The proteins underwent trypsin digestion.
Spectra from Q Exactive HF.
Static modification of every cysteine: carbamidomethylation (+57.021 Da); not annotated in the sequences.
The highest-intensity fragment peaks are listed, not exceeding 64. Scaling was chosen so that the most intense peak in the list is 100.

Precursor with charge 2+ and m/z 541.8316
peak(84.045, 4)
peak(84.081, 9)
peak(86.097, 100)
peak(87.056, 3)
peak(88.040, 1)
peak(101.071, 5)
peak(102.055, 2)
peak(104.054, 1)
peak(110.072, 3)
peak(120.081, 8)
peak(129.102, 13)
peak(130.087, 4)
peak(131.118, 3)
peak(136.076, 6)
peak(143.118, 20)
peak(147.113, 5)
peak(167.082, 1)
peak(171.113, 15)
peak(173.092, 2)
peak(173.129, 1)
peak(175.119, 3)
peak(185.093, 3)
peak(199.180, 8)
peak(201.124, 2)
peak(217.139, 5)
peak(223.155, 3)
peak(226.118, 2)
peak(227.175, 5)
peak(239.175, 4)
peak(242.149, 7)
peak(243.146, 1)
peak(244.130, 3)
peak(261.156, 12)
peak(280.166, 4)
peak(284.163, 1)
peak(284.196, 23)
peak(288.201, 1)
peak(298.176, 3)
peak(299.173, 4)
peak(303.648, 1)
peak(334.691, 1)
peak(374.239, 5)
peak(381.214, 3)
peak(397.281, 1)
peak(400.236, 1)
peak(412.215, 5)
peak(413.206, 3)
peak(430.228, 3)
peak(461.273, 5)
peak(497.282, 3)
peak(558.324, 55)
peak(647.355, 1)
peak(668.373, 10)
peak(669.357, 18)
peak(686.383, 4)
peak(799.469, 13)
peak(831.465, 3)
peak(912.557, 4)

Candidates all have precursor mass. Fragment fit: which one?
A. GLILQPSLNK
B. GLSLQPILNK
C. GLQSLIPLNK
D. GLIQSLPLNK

The answer is A.

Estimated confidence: 0.99
Peak identities: imm Q-NH3 84.05 | imm K-NH3 84.08 | imm L/I 86.10 | imm N 87.06 | imm Q 101.07 | y1-H2O 129.10 | y1-NH3 130.09 | a2 143.12 | y1 147.11 | internal-PS-H2O 167.08 | b2 171.11 | internal-SL-CO 173.13 | internal-PS 185.09 | internal-LI-CO 199.18 | internal-SL 201.12 | internal-QP 226.12 | internal-LI 227.18 | internal-LQ 242.15 | y2-H2O 243.15 | y2-NH3 244.13 | y2 261.16 | internal-PSL-H2O 280.17 | b3 284.20 | internal-PSL 298.18 | y6-H2O++ 334.69 | y3 374.24 | b4 397.28 | y7++ 400.24 | y4 461.27 | y5 558.32 | y6-H2O 668.37 | y6-NH3 669.36 | y6 686.38 | y7 799.47 | y8 912.56